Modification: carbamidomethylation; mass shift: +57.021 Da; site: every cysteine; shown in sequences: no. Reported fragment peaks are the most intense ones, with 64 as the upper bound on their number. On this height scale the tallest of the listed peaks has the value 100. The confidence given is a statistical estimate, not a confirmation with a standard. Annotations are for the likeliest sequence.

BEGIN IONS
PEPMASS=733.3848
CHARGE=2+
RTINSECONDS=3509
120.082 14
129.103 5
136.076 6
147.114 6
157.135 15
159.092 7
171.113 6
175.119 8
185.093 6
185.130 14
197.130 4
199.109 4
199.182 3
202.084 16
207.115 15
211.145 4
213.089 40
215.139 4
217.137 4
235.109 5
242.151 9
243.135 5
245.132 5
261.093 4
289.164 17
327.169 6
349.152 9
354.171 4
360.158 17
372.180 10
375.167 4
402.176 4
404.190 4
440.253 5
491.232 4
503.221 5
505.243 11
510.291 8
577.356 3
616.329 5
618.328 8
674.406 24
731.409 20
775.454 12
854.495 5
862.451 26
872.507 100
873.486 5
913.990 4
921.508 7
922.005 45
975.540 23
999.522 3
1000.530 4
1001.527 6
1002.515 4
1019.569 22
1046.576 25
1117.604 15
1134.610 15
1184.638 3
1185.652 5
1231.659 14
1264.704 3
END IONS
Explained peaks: immonium F 120.08, y1 175.12, b2 202.08, y2 289.16, b3 349.15, b4-18 402.18, y3 404.19, b5 491.23, y4 505.24, y5 618.33, y6 731.41, y7 862.45, y8 975.54, y9 1046.58, y10 1117.60, y11 1264.70
Match: SNFAALMLITDNR
Conf.: 99%
Runners-up: nothing close
Mods: none; Precursor mass error: +10.6 ppm; Backbone bonds with an ion: 11 of 12; Residues whose order the peaks leave open: S1-N2

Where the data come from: Digestion was done with trypsin. The instrument in this experiment was Orbitrap Fusion Lumos; ions were fragmented by HCD.